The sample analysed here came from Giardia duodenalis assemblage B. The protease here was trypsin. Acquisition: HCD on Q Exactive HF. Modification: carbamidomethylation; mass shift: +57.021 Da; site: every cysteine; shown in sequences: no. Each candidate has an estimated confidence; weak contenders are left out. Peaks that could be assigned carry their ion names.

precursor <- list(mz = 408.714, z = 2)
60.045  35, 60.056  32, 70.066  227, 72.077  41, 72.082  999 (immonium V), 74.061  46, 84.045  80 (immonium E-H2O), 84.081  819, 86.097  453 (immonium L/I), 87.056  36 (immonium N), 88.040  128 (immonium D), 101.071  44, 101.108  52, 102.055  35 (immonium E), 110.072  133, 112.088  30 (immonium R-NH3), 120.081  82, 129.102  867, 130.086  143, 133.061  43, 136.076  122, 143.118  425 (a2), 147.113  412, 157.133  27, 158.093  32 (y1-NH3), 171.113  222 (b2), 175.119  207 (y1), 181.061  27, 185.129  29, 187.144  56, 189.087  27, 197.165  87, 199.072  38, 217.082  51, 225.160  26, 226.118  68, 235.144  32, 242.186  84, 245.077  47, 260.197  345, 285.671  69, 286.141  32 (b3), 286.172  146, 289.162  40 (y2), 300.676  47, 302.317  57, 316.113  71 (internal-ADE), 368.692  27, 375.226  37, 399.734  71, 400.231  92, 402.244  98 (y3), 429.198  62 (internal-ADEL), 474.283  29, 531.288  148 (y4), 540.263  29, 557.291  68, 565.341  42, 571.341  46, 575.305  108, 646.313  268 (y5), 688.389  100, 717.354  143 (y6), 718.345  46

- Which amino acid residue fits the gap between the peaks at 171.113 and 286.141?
  Between the peaks lies a gap of 115.028, matching aspartate (D), for which the residue mass is 115.027.

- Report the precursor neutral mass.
  That works out to 815.413 Da: (m/z − 1.00728) × 2.

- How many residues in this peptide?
  7 residues in total.

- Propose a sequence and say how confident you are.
  VADELNR (prob. 99%)
Probable second peptide in the scan: KLAEDLK [z=2] - y1 147.113, b2 242.186, y2 260.197, y3 375.226, b5 557.291, y5 575.305, y6 688.389